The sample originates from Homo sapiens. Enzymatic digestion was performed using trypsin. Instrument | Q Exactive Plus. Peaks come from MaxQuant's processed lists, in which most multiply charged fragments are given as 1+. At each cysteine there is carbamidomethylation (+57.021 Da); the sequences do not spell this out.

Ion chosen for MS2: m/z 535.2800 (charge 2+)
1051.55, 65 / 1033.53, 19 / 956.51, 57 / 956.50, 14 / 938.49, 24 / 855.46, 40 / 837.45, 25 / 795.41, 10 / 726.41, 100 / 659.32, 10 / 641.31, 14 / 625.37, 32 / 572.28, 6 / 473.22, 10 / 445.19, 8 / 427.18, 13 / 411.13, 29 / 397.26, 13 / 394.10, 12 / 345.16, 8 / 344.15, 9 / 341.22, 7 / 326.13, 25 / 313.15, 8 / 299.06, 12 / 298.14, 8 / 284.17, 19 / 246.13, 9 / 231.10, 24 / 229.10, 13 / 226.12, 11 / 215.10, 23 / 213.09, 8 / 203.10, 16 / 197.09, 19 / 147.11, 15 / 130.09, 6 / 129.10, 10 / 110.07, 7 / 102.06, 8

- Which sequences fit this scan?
  [Acetyl]-ATETVELHK
Assignment confidence: secure, 99%

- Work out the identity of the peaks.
  E immonium 102.06
H immonium 110.07
y1-H2O+ 129.10
y1-NH3+ 130.09
y1+ 147.11
b2-H2O+ 197.09
int(TE-CO) 203.10
int(TE-H2O) 213.09
b2+ 215.10
int(TE) 231.10
y2+ 284.17
b3-H2O+ 326.13
b3+ 344.15
y3+ 397.26
b4-H2O+ 427.18
b4+ 445.19
y5+ 625.37
y6+ 726.41
y7-H2O+ 837.45
y7+ 855.46
y8-H2O+ 938.49
y8+ 956.51